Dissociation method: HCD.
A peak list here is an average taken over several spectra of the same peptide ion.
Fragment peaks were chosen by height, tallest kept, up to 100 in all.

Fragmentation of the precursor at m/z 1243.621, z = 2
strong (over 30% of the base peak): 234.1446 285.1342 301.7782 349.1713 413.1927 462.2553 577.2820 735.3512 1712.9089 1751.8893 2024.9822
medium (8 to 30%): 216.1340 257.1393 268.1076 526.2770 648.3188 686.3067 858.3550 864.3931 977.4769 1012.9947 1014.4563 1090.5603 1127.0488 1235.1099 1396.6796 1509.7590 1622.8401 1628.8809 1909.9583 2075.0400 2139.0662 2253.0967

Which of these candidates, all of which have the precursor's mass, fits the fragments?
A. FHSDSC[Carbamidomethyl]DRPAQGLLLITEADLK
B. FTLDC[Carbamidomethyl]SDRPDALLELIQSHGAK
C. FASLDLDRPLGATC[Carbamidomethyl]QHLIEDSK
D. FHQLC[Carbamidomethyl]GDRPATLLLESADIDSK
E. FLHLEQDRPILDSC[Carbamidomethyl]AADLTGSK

The answer is D, FHQLC[Carbamidomethyl]GDRPATLLLESADIDSK. b and y ions matched in the spectrum: 1 for A, 1 for B, 4 for C, 25 for D and 3 for E.

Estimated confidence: 99%
Marked peaks:
234.14,y(2)
349.17,y(3)
462.26,y(4)
577.28,y(5)
648.32,y(6)
735.35,y(7)
864.39,y(8)
977.48,y(9)
1090.56,y(10)
1628.88,y(15)
285.13,b(2)
413.19,b(3)
526.28,b(4)
686.31,b(5)
858.36,b(7)
1014.46,b(8)
1396.68,b(12)
1509.76,b(13)
1622.84,b(14)
1751.89,b(15)
1909.96,b(17)
2024.98,b(18)
1012.99,b(18)(2+)
2253.10,b(20)
1127.05,b(20)(2+)
216.13,y(2)-18
257.14,a(2)
1235.11,precursor-17(2+)